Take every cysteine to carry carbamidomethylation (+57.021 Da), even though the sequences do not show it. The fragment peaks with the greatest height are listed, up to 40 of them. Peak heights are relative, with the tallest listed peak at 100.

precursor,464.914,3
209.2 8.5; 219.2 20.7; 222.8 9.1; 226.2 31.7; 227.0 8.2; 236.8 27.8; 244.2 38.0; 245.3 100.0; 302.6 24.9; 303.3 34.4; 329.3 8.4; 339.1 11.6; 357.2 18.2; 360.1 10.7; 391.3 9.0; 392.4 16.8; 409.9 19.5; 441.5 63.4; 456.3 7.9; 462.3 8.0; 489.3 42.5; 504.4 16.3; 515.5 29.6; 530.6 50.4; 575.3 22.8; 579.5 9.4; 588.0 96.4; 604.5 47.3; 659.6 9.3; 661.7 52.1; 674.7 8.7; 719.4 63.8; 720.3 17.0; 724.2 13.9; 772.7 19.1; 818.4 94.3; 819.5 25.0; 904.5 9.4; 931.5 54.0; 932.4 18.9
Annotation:
303.3	y2
489.3	y3
245.3	y3^2
604.5	y4
719.4	y5
360.1	y5^2
818.4	y6
409.9	y6^2
931.5	y7
530.6	y8^2
588.0	y9^2
392.4	y9^3
661.7	y10^2
441.5	y10^3
219.2	b2
462.3	b4
575.3	b5
904.5	b8
720.3	y5 13C
819.5	y6 13C
932.4	y7 13C
Sequences that fit:
1. AFDKIVDDWKR, probability 99%
Backbone bonds with an ion: 9 of 10
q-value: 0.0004
Protein match: Myosin-1 (myo-1, P02567)
Protein positions: 1455-1465
Neutral mass: 1391.720 Da
Order not shown by the fragments: K10-R11

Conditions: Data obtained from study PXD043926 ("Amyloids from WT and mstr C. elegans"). Sample: Caenorhabditis elegans. Experimental condition: strain: N2; genotype: wild type; material: whole worms; time: young adult; extract: amyloid enrichment (water-recovered, NaCl-precipitated insoluble fraction). Protein digestion was performed with trypsin. Spectra from Orbitrap Fusion Lumos, fragmentation method HCD. Fragment tolerance: 0.5 m/z.